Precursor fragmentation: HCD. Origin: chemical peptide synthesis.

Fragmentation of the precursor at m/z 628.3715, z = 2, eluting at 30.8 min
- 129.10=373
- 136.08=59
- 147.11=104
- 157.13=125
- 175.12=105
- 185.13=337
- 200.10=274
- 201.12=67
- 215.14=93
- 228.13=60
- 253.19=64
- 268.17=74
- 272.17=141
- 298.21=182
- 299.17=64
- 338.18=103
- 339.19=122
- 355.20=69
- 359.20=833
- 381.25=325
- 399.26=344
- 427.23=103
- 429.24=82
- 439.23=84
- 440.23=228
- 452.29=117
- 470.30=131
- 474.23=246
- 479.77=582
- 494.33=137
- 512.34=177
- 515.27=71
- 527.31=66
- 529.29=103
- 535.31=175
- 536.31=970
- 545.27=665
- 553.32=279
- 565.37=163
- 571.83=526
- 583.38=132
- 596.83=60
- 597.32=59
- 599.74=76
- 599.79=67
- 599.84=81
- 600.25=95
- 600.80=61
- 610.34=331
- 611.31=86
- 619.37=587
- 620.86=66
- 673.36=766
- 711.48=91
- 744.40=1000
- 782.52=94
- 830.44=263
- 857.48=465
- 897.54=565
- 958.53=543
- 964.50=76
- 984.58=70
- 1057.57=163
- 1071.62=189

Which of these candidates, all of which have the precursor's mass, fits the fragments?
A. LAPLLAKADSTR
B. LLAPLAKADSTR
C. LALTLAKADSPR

Best fit: C
Match counts for b and y ions: 6 for A, 6 for B and 23 for C.

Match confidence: 0.99
Annotated peaks: 157.13 a(2), 175.12 y(1), 185.13 b(2), 215.14 int LT, 272.17 y(2), 298.21 b(3), 359.20 y(3), 381.25 b(4)-18, 399.26 b(4), 429.24 y(8)^2+, 474.23 y(4), 479.77 y(9)^2+, 494.33 b(5)-18, 512.34 b(5), 527.31 y(10)-18^2+, 536.31 y(10)^2+, 545.27 y(5), 565.37 b(6)-18, 571.83 y(11)^2+, 583.38 b(6), 619.37 p-18^2+, 673.36 y(6), 711.48 b(7), 744.40 y(7), 782.52 b(8), 857.48 y(8), 897.54 b(9), 958.53 y(9), 984.58 b(10), 1071.62 y(10)